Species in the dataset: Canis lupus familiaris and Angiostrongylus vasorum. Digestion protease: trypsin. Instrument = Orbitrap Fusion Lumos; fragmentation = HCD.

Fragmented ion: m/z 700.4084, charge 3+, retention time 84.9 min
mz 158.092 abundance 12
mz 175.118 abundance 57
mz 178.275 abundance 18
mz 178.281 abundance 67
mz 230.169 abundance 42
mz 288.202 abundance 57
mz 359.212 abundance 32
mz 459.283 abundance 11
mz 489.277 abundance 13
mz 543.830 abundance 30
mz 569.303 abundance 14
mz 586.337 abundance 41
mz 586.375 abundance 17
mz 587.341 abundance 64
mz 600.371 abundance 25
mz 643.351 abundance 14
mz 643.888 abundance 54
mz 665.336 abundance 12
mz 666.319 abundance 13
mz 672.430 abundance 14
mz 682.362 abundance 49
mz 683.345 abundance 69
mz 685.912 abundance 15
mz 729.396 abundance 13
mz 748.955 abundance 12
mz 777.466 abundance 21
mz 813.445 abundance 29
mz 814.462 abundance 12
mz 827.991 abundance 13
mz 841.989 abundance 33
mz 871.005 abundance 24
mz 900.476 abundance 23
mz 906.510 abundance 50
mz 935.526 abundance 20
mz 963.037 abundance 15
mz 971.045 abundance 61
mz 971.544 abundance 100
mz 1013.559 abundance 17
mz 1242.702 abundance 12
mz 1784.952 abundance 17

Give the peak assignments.
175.118 (y1), 288.202 (y2), 813.445 (y7), 900.476 (y8), 1013.559 (y9), 685.912 (y10++), 814.462 (y12++), 871.005 (y13++), 359.212 (b1), 729.396 (b4), 543.830 (b5++), 600.371 (b6++), 643.888 (b7++), 748.955 (b9++), 777.466 (b10++), 841.989 (b11++), 906.510 (b12++), 158.092 (y1-NH3), 230.169 (tag ion)

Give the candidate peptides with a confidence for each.
[TMT6plex]-ELQEK[TMT6plex]LSPLGEELR
Probability: 99%

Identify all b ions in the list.
b1, b4, b5, b6, b7, b9, b10, b11 and b12.